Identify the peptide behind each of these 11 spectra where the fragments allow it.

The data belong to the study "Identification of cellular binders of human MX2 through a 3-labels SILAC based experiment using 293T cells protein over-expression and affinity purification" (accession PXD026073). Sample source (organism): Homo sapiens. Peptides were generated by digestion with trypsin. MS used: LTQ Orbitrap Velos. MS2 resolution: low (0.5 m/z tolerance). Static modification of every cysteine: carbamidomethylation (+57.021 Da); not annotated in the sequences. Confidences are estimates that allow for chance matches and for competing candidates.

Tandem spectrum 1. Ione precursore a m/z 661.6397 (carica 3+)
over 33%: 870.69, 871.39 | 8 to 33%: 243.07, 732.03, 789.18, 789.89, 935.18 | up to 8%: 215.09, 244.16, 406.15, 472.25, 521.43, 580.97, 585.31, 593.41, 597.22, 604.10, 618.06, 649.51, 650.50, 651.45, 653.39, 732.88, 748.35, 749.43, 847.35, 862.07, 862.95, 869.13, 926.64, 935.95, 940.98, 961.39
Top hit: EGGM(ox)PM(ox)NISIMPSSLQMK
Confidence: 0.65
Not ruled out: EGGM(ox)PMNISIM(ox)PSSLQMK - 0.10; EGGMPM(ox)NISIM(ox)PSSLQMK - 0.10
Organism: Homo sapiens
Fragment ions for the leading candidate:
870.69,y15 2+
789.18,b15 2+
748.35,y13 2+
618.06,y11 2+

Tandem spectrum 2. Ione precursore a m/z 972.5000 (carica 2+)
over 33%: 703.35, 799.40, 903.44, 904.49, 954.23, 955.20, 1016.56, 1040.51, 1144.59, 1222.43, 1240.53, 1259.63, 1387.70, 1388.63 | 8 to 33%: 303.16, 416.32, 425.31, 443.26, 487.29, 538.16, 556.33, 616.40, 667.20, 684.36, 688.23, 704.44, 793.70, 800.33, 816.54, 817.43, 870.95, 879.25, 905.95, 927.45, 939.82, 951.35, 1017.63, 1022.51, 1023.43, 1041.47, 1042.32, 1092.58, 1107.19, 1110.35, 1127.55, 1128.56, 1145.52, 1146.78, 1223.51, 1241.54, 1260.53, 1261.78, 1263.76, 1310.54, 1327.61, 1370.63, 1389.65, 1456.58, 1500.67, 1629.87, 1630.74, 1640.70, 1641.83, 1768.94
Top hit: GQQEIQDQLSLSEALQR with an M+1 precursor
Confidence: 0.90
Not ruled out: none
Calculated mass: 1941.9756 Da
Intensity explained: 73%
Cleavages seen: 14 of 16
Fragment ions:
703.35,y6
903.44,y8
1259.63,y11
1016.56,y9
1240.53,b11
1387.70,y12
904.49,y8 M+1
1388.63,y12 M+1
799.40,b7
1144.59,y10
1040.51,b9
1260.53,y11 M+1
616.40,y5
684.36,b6
487.29,y4
1241.54,b11 M+1
1017.63,y9 M+1
704.44,y6 M+1
927.45,b8
816.54,y7
1041.47,b9 M+1
1500.67,y13
1023.43,b9-NH3
556.33,b5
1327.61,b12
667.20,b6-NH3
1630.74,y14 M+1
1768.94,b16
1640.70,b15
1310.54,b12-NH3
538.16,b5-H2O
1370.63,y12-NH3
1022.51,b9-H2O
1629.87,y14
1456.58,b13
1145.52,y10 M+1
443.26,b4
303.16,y2
416.32,y3
1127.55,b10
800.33,b7 M+1
425.31,b4-H2O
1641.83,b15 M+1

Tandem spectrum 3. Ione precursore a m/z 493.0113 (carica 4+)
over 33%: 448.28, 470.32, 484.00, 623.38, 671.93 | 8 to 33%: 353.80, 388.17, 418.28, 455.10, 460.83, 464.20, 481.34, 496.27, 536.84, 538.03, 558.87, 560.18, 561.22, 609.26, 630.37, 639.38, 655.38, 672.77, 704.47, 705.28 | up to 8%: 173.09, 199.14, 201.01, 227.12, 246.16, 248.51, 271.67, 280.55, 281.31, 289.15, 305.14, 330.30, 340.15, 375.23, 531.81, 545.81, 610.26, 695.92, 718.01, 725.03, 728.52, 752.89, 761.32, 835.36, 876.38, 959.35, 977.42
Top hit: AEAEAAAVHGARFKGQDLK
Confidence: 0.90
Not ruled out: none
Calculated mass: 1968.0177 Da
Intensity explained: 14%
Cleavages seen: 5 of 18
Organism: Homo sapiens
Fragment ions:
560.18,y5 or y10 2+
558.87,b12-H2O 2+
496.27,y8 2+
418.28,y7 2+
531.81,y9 2+
201.01,b2
375.23,y3
725.03,b15-H2O 2+
173.09,a2

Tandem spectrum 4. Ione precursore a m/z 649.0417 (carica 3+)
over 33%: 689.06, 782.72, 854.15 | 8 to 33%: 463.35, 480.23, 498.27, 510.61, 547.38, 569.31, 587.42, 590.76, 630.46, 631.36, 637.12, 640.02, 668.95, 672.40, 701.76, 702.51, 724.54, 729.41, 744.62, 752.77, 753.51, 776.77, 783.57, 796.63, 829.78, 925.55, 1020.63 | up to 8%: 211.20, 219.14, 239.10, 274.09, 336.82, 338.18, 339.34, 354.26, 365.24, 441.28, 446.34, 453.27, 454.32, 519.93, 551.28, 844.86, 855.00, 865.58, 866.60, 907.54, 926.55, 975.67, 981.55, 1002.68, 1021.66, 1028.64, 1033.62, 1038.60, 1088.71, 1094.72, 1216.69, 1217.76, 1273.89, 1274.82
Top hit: SPFALRPLRAGLGAVYTR
Confidence: 0.90
Not ruled out: none
Calculated mass: 1944.1057 Da
Intensity explained: 15%
Cleavages seen: 3 of 17
Organism: Homo sapiens
Fragment ions:
631.36,b12-H2O 2+
668.95,b13 2+
1020.63,b9-H2O
672.40,b6
498.27,b5-H2O
454.32,y9 2+
519.93,b9 2+
336.82,b6 2+
1021.66,b9-H2O M+1
865.58,b8-NH3
907.54,y9
1273.89,y12
1038.60,b9
1274.82,y12 M+1

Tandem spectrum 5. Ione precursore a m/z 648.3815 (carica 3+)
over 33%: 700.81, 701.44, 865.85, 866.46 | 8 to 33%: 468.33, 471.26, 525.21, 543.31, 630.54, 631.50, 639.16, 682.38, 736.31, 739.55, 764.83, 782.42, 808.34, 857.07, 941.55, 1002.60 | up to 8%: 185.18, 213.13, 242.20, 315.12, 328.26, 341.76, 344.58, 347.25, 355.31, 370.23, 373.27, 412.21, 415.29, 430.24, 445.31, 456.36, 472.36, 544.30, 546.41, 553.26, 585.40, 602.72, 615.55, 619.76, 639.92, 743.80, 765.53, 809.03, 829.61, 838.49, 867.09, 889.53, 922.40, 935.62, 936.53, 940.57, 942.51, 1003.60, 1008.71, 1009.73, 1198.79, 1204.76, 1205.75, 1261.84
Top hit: LARAMAEHAGPRLPLVLK
Confidence: 0.90
Not ruled out: none
Calculated mass: 1942.1299 Da
Intensity explained: 31%
Cleavages seen: 6 of 17
Organism: Homo sapiens
Fragment ions:
700.81,y13 2+
543.31,b5
736.31,b14 2+
631.50,b12 2+
525.21,b5-H2O
682.38,y6
1008.71,b10
544.30,b5 M+1
935.62,y8
838.49,y7
936.53,y8 M+1
1009.73,b10 M+1
1261.84,b12
185.18,b2

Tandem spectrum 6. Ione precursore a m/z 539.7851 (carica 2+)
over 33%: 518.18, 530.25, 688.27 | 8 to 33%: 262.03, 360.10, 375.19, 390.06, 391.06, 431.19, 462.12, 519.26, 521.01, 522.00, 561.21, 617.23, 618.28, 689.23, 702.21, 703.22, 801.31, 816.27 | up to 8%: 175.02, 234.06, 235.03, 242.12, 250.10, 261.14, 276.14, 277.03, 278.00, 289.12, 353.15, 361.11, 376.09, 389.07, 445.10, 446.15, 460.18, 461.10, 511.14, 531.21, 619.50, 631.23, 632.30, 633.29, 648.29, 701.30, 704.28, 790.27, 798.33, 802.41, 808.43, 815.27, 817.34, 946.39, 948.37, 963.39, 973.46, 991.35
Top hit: VFKADQQSR
Confidence: 0.99
Not ruled out: none
Calculated mass: 1077.5567 Da
Intensity explained: 20%
Cleavages seen: 6 of 8
Organism: Homo sapiens
Fragment ions:
518.18,y4
519.26,y4 M+1
390.06,y3
561.21,b5
375.19,b3
262.03,y2
446.15,b4
817.34,b7
815.27,y7-NH3
633.29,y5
376.09,b3 M+1
175.02,y1

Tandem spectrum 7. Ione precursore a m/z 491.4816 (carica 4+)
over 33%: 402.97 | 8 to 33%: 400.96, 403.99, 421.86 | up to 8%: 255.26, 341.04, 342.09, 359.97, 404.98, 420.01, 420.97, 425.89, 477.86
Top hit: (pyro)-QVPASHDSELM(ox)AFM(ox)TRK
Confidence: 0.60
Not ruled out: other - 0.40
Fragment ions:
402.97,b8 2+

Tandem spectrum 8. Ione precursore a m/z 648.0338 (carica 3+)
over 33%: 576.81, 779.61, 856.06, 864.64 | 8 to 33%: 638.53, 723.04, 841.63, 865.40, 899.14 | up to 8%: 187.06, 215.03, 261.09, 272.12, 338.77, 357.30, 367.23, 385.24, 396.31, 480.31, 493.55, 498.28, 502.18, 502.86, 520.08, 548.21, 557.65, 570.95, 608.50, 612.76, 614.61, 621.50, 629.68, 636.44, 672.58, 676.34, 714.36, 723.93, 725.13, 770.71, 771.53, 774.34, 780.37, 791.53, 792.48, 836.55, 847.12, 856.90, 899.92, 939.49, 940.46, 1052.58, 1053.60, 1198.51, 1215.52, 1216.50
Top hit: ISALGEEKSSPEKILVNK
Confidence: 0.99
Not ruled out: none
Calculated mass: 1941.0783 Da
Intensity explained: 14%
Cleavages seen: 4 of 17
Organism: Homo sapiens
Fragment ions:
779.61,y14 2+
841.63,b16 2+
714.36,y6
272.12,b3
385.24,b4

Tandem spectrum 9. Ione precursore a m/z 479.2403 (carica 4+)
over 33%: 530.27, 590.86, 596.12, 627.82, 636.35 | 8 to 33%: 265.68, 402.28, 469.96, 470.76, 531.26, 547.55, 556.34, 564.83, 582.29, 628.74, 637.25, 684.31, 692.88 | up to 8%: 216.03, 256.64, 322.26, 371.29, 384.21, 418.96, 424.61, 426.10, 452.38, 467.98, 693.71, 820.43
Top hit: KPRPSEGDEDCLPASKK
Confidence: 0.90
Not ruled out: none
Calculated mass: 1912.9313 Da
Intensity explained: 64%
Cleavages seen: 4 of 16
Organism: Homo sapiens
Fragment ions:
530.27,y5
636.35,b11 2+
596.12,y16 3+
692.88,b12 2+
265.68,y5 2+
531.26,y5 M+1
556.34,b10 2+
402.28,y7 2+
547.55,b15 3+ or b10-H2O 2+
424.61,b11 3+
371.29,b10 3+
322.26,y6 2+

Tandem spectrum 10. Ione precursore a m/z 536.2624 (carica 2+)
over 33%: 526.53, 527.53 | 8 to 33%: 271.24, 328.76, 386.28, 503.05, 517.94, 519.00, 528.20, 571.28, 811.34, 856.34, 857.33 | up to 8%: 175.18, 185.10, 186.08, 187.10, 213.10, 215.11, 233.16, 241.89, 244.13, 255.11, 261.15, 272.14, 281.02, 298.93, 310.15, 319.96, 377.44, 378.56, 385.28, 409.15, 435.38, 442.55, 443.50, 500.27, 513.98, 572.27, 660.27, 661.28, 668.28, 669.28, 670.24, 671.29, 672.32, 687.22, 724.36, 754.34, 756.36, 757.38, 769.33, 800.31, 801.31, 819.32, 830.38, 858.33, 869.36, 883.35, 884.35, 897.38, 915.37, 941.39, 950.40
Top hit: (ac)-AKSNGENGPR
Confidence: 0.98
Not ruled out: none
Calculated mass: 1070.5105 Da
Intensity explained: 30%
Cleavages seen: 4 of 9
Organism: Homo sapiens
Fragment ions:
527.53,precursor-H2O 2+
528.20,precursor-NH3 2+
500.27,b5
800.31,b8
830.38,y8
869.36,a9
255.11,y2-NH3
801.31,b8 M+1
897.38,b9

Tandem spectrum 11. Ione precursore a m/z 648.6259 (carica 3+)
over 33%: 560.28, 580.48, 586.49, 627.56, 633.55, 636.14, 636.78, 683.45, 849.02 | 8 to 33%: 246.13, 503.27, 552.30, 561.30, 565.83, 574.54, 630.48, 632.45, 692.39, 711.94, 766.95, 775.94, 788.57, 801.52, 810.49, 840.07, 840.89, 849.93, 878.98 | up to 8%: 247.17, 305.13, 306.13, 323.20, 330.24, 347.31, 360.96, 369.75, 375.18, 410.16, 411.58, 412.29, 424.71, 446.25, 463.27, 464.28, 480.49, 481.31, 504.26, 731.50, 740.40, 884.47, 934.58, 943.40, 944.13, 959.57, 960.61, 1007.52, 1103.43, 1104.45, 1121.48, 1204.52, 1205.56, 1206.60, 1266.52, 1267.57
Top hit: EDMTRSEESISSGTSTAR
Confidence: 0.85
Not ruled out: other - 0.15
Calculated mass: 1942.8538 Da
Intensity explained: 19%
Cleavages seen: 4 of 17
Organism: Homo sapiens
Fragment ions:
633.55,b11 2+
849.02,b7
246.13,y2
775.94,y15-H2O 2+
347.31,y3